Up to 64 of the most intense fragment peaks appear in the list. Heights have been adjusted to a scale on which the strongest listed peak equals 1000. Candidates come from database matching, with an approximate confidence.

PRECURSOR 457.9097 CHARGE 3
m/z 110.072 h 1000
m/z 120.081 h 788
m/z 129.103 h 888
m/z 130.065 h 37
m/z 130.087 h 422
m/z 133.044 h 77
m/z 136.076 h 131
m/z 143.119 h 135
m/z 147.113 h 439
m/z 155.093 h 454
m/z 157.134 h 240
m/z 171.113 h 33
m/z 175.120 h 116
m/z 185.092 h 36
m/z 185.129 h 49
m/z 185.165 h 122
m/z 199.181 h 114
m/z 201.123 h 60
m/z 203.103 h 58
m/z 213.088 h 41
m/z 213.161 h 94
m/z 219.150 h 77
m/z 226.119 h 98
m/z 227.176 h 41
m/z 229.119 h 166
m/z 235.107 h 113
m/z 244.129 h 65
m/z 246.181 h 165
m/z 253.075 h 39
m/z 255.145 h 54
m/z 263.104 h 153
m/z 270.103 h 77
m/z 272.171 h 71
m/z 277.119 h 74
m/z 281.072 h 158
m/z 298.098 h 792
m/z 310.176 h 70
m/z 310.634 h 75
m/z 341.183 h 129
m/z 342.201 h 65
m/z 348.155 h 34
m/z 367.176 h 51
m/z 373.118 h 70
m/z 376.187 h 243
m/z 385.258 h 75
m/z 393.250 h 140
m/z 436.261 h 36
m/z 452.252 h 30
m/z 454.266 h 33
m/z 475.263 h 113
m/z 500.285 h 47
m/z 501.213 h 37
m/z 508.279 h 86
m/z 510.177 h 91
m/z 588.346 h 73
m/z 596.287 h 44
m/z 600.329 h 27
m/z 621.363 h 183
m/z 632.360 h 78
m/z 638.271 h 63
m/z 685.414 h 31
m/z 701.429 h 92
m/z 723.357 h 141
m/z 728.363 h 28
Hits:
#1 HC(cam)PDKIIDFVK | 0.99
Modifications: carbamidomethylation on C2; Chemical formula: C62H98N16O17S; Bonds covered: 8 of 10; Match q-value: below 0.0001; Protein match: Malate dehydrogenase (Oxaloacetate-decarboxylating) (HMPREF9195_00503, A0AA87NTG2); Position in protein: 156-166; Precursor neutral mass: 1370.707 Da; Order not fixed by the main ion series: H1-C2, P3-D4
Annotation: immonium H 110.07, y1-18 129.10, b2 298.10, immonium F 120.08, y1 147.11, y1-17 130.09, b6^2 376.19, y5 621.36, internal-ID 229.12, y2 246.18, internal-DF 263.10, y3 393.25, internal-PDK 341.18, internal-II-28 199.18, internal-DF-28 235.11, b4 510.18, y4 508.28, a2 270.10, immonium C(cam) 133.04, b5-18^2 310.63, internal-C(cam)PD 373.12, internal-IID 342.20, internal-DK 244.13, b5 638.27, internal-ID-28 201.12, b6-18^2 367.18, internal-PD 213.09, internal-II 227.18, internal-C(cam)PDK 501.21, internal-PD-28 185.09, internal-PDKI 454.27

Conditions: Sample conditions: material: cell pellet. Proteolytic enzyme: trypsin. Note that the instrument was Q Exactive.